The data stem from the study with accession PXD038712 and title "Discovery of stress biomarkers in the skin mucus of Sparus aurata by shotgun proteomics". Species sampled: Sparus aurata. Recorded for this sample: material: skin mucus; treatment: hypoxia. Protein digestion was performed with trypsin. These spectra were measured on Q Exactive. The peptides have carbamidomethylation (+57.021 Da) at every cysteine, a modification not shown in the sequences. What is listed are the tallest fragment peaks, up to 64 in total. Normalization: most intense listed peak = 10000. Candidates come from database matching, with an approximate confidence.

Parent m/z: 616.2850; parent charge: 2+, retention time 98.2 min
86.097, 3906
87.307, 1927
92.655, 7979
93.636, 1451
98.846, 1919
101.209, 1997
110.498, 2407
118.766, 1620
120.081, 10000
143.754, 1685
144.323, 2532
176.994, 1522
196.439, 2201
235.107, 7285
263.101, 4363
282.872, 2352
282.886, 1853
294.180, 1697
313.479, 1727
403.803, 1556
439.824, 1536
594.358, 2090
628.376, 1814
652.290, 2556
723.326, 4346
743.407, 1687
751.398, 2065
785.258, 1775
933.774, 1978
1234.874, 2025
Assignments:
m/z 120.081: imm. F
m/z 235.107: a2+
m/z 263.101: b2+
m/z 294.180: y2+
m/z 652.290: y6+
m/z 723.326: y7+
Sequence: DFFVAGGEDFK (very likely)
Chemical formula: C58H78N12O18
Monoisotopic mass: 1230.5557 Da
Matched intensity: 36%
Cleavages seen: 4 of 10
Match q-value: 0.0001
Source protein: Serine-threonine kinase receptor-associated protein (STRAP, A0A671V5K3)
Protein positions: 246-256
Organism: Sparus aurata
Residues the ladder does not order: D1-F2, F3-V4, G6-D9, F10-K11